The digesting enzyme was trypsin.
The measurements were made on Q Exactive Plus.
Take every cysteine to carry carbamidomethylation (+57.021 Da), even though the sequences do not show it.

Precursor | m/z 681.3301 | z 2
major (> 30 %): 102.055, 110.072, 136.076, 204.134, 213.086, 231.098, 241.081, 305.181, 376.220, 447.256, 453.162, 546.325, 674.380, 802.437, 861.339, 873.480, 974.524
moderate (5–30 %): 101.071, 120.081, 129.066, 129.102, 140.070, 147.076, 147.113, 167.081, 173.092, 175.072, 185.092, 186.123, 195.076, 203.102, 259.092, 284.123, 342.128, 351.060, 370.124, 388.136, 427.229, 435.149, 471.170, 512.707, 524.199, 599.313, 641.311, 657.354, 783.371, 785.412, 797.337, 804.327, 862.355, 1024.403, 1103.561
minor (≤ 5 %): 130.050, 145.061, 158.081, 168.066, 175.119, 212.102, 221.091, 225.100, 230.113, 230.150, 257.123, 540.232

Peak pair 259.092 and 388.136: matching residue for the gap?
The spacing comes out at 129.044. That corresponds to glutamate (E), residue mass 129.043.

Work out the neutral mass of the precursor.
Mass (neutral) 1360.646 Da, computed as (m/z − 1.00728) × 2.

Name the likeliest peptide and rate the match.
- EEETAQQVAATGK [99%]

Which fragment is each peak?
101.071: imm Q, 102.055: a1, 129.102: y1-H2O, 147.113: y1, 173.092: internal TA, 186.123: y2-H2O, 204.134: y2, 212.102: internal ATG-H2O, 230.113: internal ATG, 231.098: a2, 241.081: b2-H2O, 257.123: internal QQ, 259.092: b2, 305.181: y3, 370.124: b3-H2O, 376.220: y4, 388.136: b3, 427.229: internal AQQV, 447.256: y5, 471.170: b4-H2O, 546.325: y6, 657.354: y7-NH3, 674.380: y7, 785.412: y8-NH3, 802.437: y8, 873.480: y9, 974.524: y10, 1103.561: y11